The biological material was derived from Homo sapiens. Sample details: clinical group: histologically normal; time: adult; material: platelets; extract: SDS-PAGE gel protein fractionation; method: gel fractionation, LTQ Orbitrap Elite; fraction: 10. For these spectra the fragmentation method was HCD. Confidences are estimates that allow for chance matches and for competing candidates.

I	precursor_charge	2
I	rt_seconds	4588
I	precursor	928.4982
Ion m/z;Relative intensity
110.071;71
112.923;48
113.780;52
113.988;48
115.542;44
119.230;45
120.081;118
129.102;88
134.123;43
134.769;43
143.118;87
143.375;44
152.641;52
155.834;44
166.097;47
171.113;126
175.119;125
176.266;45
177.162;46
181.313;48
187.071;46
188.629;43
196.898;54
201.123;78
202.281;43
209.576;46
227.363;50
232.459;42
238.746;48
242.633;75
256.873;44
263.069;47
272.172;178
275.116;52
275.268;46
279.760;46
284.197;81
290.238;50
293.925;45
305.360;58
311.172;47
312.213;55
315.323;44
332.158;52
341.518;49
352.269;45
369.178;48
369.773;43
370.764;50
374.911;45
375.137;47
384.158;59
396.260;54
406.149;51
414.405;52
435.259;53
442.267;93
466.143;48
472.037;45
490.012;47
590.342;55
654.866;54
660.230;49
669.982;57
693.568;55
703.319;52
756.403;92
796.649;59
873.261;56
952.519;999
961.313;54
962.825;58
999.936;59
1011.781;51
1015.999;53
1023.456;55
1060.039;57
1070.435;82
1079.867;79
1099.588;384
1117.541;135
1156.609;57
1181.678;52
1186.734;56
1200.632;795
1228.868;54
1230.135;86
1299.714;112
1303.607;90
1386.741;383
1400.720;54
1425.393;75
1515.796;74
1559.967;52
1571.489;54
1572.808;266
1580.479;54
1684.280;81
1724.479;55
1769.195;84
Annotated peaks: 175.119 y1; 272.172 y2; 756.403 y6; 952.519 y8; 1099.588 y9; 1200.632 y10; 1299.714 y11; 1386.741 y12; 1515.796 y13; 1572.808 y14; 171.113 b2; 284.197 b3; 143.118 a2; 187.071 int. GE; 201.123 int. VT; 311.172 int. PVN; 120.081 Imm-F
Assignment: GILGESVTFPVNIQEPR (prob. 99%)
Backbone bonds with an ion: 11 of 16 | Protein match: SLAM family member 5 (CD84, Q9UIB8) | Stretches of unproven order: G1-I2, P10-V11, N12-E15